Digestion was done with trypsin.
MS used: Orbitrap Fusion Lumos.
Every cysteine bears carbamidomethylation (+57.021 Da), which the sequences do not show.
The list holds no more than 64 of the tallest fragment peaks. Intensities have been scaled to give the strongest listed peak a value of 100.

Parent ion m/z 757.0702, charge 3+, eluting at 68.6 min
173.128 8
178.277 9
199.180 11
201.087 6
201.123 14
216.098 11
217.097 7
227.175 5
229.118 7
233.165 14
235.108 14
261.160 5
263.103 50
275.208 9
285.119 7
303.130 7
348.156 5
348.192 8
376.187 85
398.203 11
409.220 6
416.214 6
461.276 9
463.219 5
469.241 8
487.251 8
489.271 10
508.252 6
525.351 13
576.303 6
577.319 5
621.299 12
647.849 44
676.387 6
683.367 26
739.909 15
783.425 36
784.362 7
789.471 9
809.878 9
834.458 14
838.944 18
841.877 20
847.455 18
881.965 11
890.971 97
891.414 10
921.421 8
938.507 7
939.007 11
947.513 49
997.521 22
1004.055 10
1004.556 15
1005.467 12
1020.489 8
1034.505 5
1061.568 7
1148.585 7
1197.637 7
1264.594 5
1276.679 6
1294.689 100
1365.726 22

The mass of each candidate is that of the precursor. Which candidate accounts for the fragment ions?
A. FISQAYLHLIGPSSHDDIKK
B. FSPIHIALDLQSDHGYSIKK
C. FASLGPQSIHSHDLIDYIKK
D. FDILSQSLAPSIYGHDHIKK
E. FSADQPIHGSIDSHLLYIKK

Option D: FDILSQSLAPSIYGHDHIKK.

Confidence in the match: 0.99
Matched peaks: LS-28 internal at 173.128, IL-28 internal at 199.180, LS internal at 201.123, SQ internal at 216.098, IL internal at 227.175, DI internal at 229.118, a2 at 235.108, b2 at 263.103, y2 at 275.208, SQS-18 internal at 285.119, SQS internal at 303.130, a3 at 348.192, b3 at 376.187, y7-17^2+ at 409.220, LSQS internal at 416.214, a4 at 461.276, b4 at 489.271, y4 at 525.351, b5 at 576.303, y11^2+ at 647.849, y12^2+ at 683.367, y13^2+ at 739.909, y14^2+ at 783.425, y7 at 834.458, y15-17^2+ at 838.944, y15^2+ at 847.455, y16-18^2+ at 881.965, y16^2+ at 890.971, y17-18^2+ at 938.507, y17-17^2+ at 939.007, y17^2+ at 947.513, y8 at 997.521, y18^2+ at 1004.055, y18^2+ isotope at 1004.556, y19^2+ at 1061.568, y10 at 1197.637, y11-18 at 1276.679, y11 at 1294.689, y12 at 1365.726